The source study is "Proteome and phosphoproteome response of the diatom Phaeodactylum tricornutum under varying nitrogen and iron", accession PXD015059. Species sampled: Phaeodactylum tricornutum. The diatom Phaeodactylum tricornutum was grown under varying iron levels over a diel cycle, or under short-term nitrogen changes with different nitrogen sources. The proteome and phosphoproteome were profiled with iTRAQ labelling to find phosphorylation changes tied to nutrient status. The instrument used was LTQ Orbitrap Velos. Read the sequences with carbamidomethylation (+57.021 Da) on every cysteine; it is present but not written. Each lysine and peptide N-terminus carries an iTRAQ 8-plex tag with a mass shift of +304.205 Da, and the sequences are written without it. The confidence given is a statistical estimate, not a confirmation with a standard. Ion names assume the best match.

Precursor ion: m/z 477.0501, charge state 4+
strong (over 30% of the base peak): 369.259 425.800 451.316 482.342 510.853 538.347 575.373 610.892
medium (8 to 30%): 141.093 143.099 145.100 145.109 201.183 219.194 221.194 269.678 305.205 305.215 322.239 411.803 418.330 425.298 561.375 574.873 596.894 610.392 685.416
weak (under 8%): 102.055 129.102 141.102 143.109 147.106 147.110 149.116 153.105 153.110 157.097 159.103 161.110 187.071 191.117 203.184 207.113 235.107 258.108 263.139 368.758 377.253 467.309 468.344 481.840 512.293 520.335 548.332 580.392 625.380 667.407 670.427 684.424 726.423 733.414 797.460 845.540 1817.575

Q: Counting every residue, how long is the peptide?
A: It has 9 residues.

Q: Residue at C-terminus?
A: It is lysine (K).

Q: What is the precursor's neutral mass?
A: Applying (m/z − 1.00728) × 4 yields 1904.171 Da.

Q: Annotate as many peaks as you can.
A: 575.373 [b5²⁺], 610.892 [b6²⁺], 538.347 [y2], 425.800 [b2²⁺], 369.259 [b1²⁺], 451.316 [y1], 482.342 [b3²⁺], 510.853 [b4²⁺], 305.215 [whole tag], 685.416 [y3], 269.678 [y2²⁺], 187.071 [internal GE], 102.055 [E immonium], 667.407 [y3-H2O], 684.424 [b7²⁺], 207.113 [internal FS-CO], 235.107 [internal FS], 520.335 [y2-H2O], 258.108 [internal GEA]

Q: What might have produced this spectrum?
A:
- KIIGEAFSK [secure, 99%]

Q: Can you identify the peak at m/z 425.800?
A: m/z 425.800 is b2²⁺: the first 2 residues (KI), charge 2+.